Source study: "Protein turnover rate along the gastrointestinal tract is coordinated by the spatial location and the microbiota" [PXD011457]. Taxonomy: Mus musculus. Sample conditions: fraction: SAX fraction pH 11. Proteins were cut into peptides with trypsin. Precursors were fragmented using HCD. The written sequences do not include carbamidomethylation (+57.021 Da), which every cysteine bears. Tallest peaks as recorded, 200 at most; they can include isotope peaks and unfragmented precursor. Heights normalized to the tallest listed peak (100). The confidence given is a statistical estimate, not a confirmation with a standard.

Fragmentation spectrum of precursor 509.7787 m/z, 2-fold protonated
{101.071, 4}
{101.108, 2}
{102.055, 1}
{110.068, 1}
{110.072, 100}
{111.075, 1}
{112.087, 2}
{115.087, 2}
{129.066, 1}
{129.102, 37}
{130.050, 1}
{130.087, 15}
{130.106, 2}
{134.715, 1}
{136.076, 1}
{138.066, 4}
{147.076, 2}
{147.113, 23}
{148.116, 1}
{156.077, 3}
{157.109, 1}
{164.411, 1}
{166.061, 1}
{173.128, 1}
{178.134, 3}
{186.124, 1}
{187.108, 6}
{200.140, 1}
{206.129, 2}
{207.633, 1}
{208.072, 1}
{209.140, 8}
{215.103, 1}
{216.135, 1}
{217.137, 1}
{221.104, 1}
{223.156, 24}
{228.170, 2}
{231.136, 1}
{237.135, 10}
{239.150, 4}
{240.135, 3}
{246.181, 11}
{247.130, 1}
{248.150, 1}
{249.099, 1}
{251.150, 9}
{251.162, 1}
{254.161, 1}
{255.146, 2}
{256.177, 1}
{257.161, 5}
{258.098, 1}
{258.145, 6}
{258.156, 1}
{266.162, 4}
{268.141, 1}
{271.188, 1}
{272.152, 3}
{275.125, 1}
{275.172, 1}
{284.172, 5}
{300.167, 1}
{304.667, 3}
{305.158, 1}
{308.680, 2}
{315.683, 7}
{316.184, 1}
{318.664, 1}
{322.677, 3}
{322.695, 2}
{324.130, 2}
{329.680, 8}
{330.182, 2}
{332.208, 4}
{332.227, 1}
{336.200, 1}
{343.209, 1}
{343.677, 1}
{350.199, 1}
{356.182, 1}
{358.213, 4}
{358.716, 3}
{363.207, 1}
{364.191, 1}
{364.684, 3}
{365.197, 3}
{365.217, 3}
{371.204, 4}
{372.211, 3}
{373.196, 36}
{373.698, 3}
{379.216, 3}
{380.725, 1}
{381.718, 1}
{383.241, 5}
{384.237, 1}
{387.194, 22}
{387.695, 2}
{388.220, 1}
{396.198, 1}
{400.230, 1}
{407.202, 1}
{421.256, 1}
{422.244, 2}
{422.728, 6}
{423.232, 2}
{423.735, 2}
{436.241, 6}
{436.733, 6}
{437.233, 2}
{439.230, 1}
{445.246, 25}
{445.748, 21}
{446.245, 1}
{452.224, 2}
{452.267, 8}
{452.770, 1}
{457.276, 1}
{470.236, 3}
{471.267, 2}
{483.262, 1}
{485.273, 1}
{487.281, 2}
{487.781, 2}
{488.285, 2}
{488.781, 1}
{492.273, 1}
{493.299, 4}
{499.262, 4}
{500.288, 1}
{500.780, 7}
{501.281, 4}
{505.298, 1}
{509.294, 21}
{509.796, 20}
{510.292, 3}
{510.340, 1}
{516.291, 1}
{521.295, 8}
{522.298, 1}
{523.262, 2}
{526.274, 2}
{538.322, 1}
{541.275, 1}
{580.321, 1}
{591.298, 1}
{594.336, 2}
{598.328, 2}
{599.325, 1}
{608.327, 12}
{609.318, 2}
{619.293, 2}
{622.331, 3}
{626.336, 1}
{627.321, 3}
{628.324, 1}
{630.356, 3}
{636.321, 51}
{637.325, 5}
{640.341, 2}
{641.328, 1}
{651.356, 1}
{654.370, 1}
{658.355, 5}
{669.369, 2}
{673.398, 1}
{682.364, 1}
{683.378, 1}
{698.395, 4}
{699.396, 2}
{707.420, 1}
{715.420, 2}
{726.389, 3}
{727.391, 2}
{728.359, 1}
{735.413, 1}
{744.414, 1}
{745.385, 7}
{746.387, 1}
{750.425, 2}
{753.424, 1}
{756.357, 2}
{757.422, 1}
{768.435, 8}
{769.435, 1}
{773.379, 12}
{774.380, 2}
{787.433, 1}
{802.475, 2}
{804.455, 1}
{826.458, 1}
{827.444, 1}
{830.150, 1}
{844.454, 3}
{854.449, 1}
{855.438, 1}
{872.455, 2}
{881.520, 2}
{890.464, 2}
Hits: {"DVRQHHVK": 0.98}
PTMs: none
Share of listed intensity explained: 49%
Backbone bonds with an ion: 7 of 7
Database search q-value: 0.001
Source protein: BOS complex subunit NCLN (Ncln, Q8VCM8)
Location: 489-496
Taxon: Mus musculus
Order taken from the database: none
What each peak is: y1 (147.11), y2 (246.18), y3 (383.24), y6 (804.46), y7++ (452.27), b2 (215.10), b3 (371.20), b4 (499.26), b5 (636.32), b5++ (318.66), b6 (773.38), b6++ (387.19), b7 (872.46), y1-H2O (129.10), y1-NH3 (130.09), y2-H2O (228.17), y6-NH3 (787.43), b5-NH3 (619.29), b6-NH3 (756.36), a2 (187.11), a3 (343.21), a4 (471.27), a5 (608.33), a6 (745.39), a7 (844.45), prec-H2O++ (500.78), int HV-CO (209.14), int HV (237.14), int HH-CO (247.13), int VR (256.18), int HH (275.13), int VRQ (384.24), int VRQH (521.30), immonium Q (101.07), immonium K (101.11), immonium H (110.07), immonium R-NH3 (112.09), immonium H isotope (111.08), y1-H2O isotope (130.11), y1 isotope (148.12), b6++ isotope (387.70), y7++ isotope (452.77), prec-H2O++ isotope (501.28), int VRQH isotope (522.30), b5 isotope (637.33), a6 isotope (746.39), b6 isotope (774.38)